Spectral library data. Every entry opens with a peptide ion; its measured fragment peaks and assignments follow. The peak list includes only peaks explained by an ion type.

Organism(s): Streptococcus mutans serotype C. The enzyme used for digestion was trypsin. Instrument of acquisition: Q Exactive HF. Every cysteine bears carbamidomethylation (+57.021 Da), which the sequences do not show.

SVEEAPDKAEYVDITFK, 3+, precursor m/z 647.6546
136.076 13 Y immonium
147.112 13 y1+
159.113 100 a2+
187.107 28 b2+
201.124 2 internal VE-CO
213.086 9 internal PD
229.117 2 internal VE
231.096 4 internal EE-CO
241.081 8 internal EE-H2O
244.129 5 internal DK
259.093 9 internal EE
276.169 2 y2-H2O+
284.123 2 internal APD
294.181 18 y2+
303.657 6 y5-NH3++
312.118 2 internal EEA-H2O
312.156 2 internal DIT-H2O
316.150 4 b3+
330.127 3 internal EEA
330.168 2 internal DIT
341.181 15 internal PDK
378.163 2 internal YVD
395.229 19 y3+
412.218 8 internal APDK
508.312 16 y4+
541.261 6 internal PDKAE
607.323 6 y10++
623.341 16 y5+
704.328 7 internal PDKAEY
713.364 15 y12++
722.409 9 y6+
748.889 10 y13++
804.397 5 y14-H2O++
813.407 4 y14++
868.920 5 y15-H2O++
877.926 11 y15++
885.471 16 y7+
1014.514 13 y8+
1056.480 2 b10+
1085.546 20 y9+
1328.661 4 y11+
1425.726 7 y12+
Reliability: high

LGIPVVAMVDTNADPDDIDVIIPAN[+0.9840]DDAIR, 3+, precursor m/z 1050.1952
229.116 3 internal DI
296.196 7 internal PVV
328.115 19 internal DPD
344.145 2 y6-NH3++
359.238 12 y3+
367.235 9 internal GIPV
436.705 2 y8++
443.142 3 internal DPDD
457.232 2 y4-NH3+
474.265 15 y4+
480.320 7 b5+
556.220 32 internal PDDID
579.385 10 b6+
589.293 21 y5+
597.344 3 internal PVVAMV
650.423 8 b7+
655.292 4 internal PDDIDV
704.321 26 y6+
775.364 3 y7+
781.460 10 b8+
872.410 100 y8+
880.531 10 b9+
985.479 30 y9+
1098.585 28 y10+
1197.636 4 y11+
1281.676 3 b13+
1312.652 11 y12+
1396.699 16 b14+
1655.828 4 y15+
Reliability: high